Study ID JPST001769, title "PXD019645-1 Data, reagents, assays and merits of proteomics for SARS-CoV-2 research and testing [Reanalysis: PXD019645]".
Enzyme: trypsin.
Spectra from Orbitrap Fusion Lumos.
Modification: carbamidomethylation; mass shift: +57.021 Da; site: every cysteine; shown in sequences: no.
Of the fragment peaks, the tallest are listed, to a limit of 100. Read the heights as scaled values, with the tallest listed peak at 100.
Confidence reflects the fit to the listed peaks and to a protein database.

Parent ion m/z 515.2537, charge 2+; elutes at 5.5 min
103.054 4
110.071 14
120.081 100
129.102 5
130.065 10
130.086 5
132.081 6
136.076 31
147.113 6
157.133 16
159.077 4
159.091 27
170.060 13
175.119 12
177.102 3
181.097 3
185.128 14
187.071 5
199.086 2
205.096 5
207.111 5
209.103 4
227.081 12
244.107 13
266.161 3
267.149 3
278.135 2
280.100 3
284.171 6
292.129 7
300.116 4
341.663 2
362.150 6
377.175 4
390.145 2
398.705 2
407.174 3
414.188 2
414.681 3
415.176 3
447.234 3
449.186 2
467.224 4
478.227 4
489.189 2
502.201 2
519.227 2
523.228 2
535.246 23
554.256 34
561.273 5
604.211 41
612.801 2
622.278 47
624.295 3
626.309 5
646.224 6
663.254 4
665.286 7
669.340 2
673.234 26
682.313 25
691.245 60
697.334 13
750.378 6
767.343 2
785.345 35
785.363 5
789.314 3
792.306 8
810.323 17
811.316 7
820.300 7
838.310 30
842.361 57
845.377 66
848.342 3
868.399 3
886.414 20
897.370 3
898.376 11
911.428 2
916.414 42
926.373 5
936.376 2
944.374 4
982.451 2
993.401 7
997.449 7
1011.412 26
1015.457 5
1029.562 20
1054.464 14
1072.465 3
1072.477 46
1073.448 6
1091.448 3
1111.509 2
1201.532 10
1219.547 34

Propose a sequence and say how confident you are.
IAYQSYER
Confidence: confident, 99%

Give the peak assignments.
y6: 845.377
y7: 916.414
y4: 554.256
imm. Y: 136.076
y5: 682.313
a2: 157.133
b2: 185.128
y1: 175.119
y5-NH3: 665.286
y3: 467.224
y6-NH3++: 414.681
y6-H2O++: 414.188
y5++: 341.663
Probably mixed in: WGYSGTSDR, 2+, precursor 514.72. Ions: b2 244.107, y3 377.175, y4 478.227, y5 535.246, y6 622.278, y7 785.345, y8 842.361